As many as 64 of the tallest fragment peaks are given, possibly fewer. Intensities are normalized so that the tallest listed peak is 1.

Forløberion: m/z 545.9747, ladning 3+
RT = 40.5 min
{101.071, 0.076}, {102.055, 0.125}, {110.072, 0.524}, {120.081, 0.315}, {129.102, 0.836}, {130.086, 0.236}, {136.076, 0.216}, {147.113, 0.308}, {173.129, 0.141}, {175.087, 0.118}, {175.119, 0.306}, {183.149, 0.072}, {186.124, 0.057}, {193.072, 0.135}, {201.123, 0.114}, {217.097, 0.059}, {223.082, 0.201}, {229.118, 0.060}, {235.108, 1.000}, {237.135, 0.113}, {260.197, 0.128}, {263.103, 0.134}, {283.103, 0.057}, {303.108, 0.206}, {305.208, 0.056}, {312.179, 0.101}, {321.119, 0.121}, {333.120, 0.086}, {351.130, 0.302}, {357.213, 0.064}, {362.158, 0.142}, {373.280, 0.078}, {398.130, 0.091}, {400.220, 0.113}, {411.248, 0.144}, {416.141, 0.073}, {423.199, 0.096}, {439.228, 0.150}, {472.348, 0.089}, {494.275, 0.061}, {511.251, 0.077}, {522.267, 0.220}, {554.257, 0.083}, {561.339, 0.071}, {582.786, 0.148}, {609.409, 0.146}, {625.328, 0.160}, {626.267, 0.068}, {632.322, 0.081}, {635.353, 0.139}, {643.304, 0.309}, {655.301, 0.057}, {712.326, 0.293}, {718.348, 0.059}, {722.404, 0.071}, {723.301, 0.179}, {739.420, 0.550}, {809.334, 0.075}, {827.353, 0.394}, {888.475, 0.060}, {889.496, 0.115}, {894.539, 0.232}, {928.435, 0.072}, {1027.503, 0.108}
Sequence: KVEGNDVGEVHVILK
ID confidence: very strong
Mods: none
Formula: C72H122N20O23
Precursor mass error: +1.9 ppm
Bonds covered: 9 of 14
Source protein: U4/U6.U5 small nuclear ribonucleoprotein 27 kDa protein (ytr, Q8I7W6)
Position in protein: 159-173
Organism: Drosophila melanogaster
Stretches of unproven order: K1-E3, G4-D6, G8-E9
Explained peaks:
ion	m/z
y1	147.113
y2	260.197
y3	373.280
y4	472.348
y5	609.409
y5++	305.208
y8	894.539
b3	357.213
b6	643.304
b9	928.435
b10	1027.503
b11++	582.786
b12++	632.322
y1-H2O	129.102
y1-NH3	130.086
b5-NH3	511.251
int. EGND	416.141
int. GEVH	423.199
imm. E	102.055
imm. H	110.072

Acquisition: Source species: Drosophila melanogaster. Digestion was done with trypsin. Instrument: Q Exactive (fragmentation by HCD).